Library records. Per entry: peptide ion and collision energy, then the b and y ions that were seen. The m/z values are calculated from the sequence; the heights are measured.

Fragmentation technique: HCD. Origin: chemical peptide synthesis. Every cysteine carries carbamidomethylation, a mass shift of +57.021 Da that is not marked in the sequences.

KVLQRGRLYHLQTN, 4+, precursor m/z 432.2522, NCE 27
133.06 [100] (y1)
228.17 [3] (b2)
234.11 [30] (y2)
417.92 [17] (b10+++)
455.61 [20] (b11+++)
498.30 [72] (b12+++)
531.98 [20] (b13+++)
533.30 [13] (y13+++)
626.38 [53] (b10++)
682.92 [47] (b11++)
746.95 [9] (b12++)

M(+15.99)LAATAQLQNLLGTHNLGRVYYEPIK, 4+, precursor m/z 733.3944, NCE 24
147.11 [17] (y1)
261.13 [100] (b2)
332.16 [67] (b3)
403.20 [17] (b4)
703.34 [33] (b7)
743.41 [17] (y19+++)
809.78 [50] (y21+++)
823.94 [83] (y14++)
843.46 [50] (y22+++)
847.44 [33] (b16++)
867.14 [100] (y23+++)
880.48 [67] (y15++)
890.82 [100] (y24+++)
928.51 [17] (y25+++)
937.02 [17] (y16++)
994.04 [33] (y17++)
1058.07 [33] (y18++)
1114.61 [33] (y19++)

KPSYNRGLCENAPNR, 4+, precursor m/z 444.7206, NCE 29
175.12 [11] (y1)
193.61 [13] (y3++)
226.15 [5] (b2)
229.13 [4] (y4++)
289.16 [21] (y2)
373.70 [2] (b6++)
386.21 [100] (y3)
402.21 [2] (b7++)
402.53 [1] (b10+++)
457.25 [12] (y4)
458.75 [34] (b8++)
464.22 [4] (b12+++)
538.77 [40] (b9++)
571.29 [5] (y5)
590.29 [2] (b5)
603.29 [30] (b10++)
660.31 [54] (b11++)
695.83 [3] (b12++)

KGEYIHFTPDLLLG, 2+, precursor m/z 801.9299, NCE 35
186.12 [2] (b2)
189.12 [22] (y2)
302.21 [2] (y3)
315.17 [3] (b3)
438.22 [8] (b7++)
478.23 [3] (b4)
488.75 [36] (b8++)
537.27 [2] (b9++)
563.32 [6] (y10++)
591.31 [11] (b5)
594.79 [100] (b10++)
627.37 [2] (y6)
651.33 [36] (b11++)
707.87 [6] (b12++)
728.37 [17] (b6)
875.44 [15] (b7)
976.49 [26] (b8)
1188.57 [14] (b10)
1301.65 [9] (b11)
1414.74 [2] (b12)

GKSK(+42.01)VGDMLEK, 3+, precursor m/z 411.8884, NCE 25
147.11 [15] (y1)
186.12 [11] (b2)
222.13 [13] (b4++)
260.64 [4] (y4++)
271.67 [4] (b5++)
276.16 [14] (y2)
300.18 [1] (b6++)
318.16 [1] (y5++)
346.67 [3] (y6++)
357.69 [1] (b7++)
389.24 [25] (y3)
443.26 [86] (b4)
520.28 [29] (y4)
542.33 [10] (b5)
588.82 [3] (y10++)
599.35 [4] (b6)
635.31 [22] (y5)
692.33 [100] (y6)
714.38 [10] (b7)
791.40 [14] (y7)
845.42 [3] (b8)

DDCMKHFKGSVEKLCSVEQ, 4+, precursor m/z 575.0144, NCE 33
147.08 [100] (y1)
231.06 [7] (b2)
276.12 [3] (y2)
391.09 [15] (b3)
394.15 [2] (b6++)
522.13 [2] (b4)
531.73 [15] (b8++)
549.94 [2] (y14+++)
559.27 [4] (b14+++)
560.24 [4] (b9++)
603.76 [3] (b10++)
612.61 [3] (b15+++)
641.62 [4] (b16+++)
653.29 [5] (b11++)
674.65 [2] (b17+++)
717.66 [4] (b18+++)
717.81 [10] (b12++)
781.86 [5] (b13++)
824.41 [2] (y14++)
838.40 [7] (b14++)
918.42 [2] (b15++)
934.35 [3] (b7)
961.93 [2] (b16++)
1011.47 [1] (b17++)

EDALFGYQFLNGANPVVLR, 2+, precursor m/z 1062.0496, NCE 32
175.12 [31] (y1)
245.08 [24] (b2)
288.20 [35] (y2)
316.11 [86] (b3)
387.27 [18] (y3)
429.20 [19] (b4)
576.27 [8] (b5)
583.39 [71] (y5)
633.29 [9] (b6)
697.44 [24] (y6)
768.47 [12] (y7)
825.49 [61] (y8)
939.54 [91] (y9)
1052.62 [68] (y10)
1199.69 [100] (y11)
1327.75 [69] (y12)
1490.81 [29] (y13)
1547.83 [97] (y14)
1694.90 [29] (y15)

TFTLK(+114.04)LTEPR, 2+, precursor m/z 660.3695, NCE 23
175.12 [3] (y1)
249.12 [28] (b2)
272.17 [100] (y2)
350.17 [20] (b3)
401.21 [42] (y3)
429.25 [6] (y6++)
463.26 [7] (b4)
485.79 [15] (y7++)
502.26 [46] (y4)
536.31 [100] (y8++)
609.85 [9] (y9++)
615.35 [59] (y5)
705.39 [31] (b5)
818.48 [26] (b6)
857.48 [48] (y6)
919.52 [25] (b7)
970.57 [21] (y7)
1048.57 [53] (b8)
1071.62 [45] (y8)
1145.62 [2] (b9)

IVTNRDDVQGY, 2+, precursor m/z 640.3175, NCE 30
182.08 [51] (y1)
213.16 [48] (b2)
239.10 [67] (y2)
314.21 [3] (b3)
367.16 [13] (y3)
407.71 [9] (b7++)
457.24 [7] (b8++)
521.27 [6] (b9++)
549.78 [8] (b10++)
584.35 [5] (b5)
699.38 [4] (b6)
814.41 [69] (b7)
852.38 [3] (y7)
913.47 [83] (b8)
966.43 [9] (y8)
1041.53 [67] (b9)
1067.48 [100] (y9)
1098.55 [19] (b10)
1166.54 [16] (y10)

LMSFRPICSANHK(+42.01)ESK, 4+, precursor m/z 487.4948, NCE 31
147.11 [20] (y1)
234.14 [23] (y2)
245.13 [8] (b2)
335.68 [11] (y5++)
363.19 [4] (y3)
392.70 [3] (y6++)
428.22 [2] (y7++)
471.74 [1] (y8++)
533.29 [15] (y4)
539.27 [2] (y13+++)
551.75 [5] (y9++)
568.28 [100] (y14+++)
611.96 [41] (y15+++)
639.31 [6] (b11++)
656.82 [9] (y11++)
670.35 [15] (y5)
732.39 [5] (b6)
734.87 [2] (y12++)
784.39 [16] (y6)
808.40 [8] (y13++)
851.92 [17] (y14++)
855.43 [6] (y7)
857.41 [5] (b14++)
942.46 [7] (y8)
1102.49 [2] (y9)

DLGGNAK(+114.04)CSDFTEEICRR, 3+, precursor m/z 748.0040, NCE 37
175.12 [33] (y1)
229.12 [18] (b2)
286.14 [8] (b3)
302.67 [4] (y4++)
343.16 [4] (b4)
367.19 [9] (y5++)
491.25 [4] (y3)
555.77 [47] (y8++)
604.33 [5] (y4)
613.29 [8] (y9++)
656.80 [29] (y10++)
733.38 [5] (y5)
736.82 [100] (y11++)
857.89 [36] (y12++)
893.40 [24] (y13++)
950.43 [13] (y14++)
978.94 [12] (y15++)
1007.45 [42] (y16++)
1110.54 [9] (y8)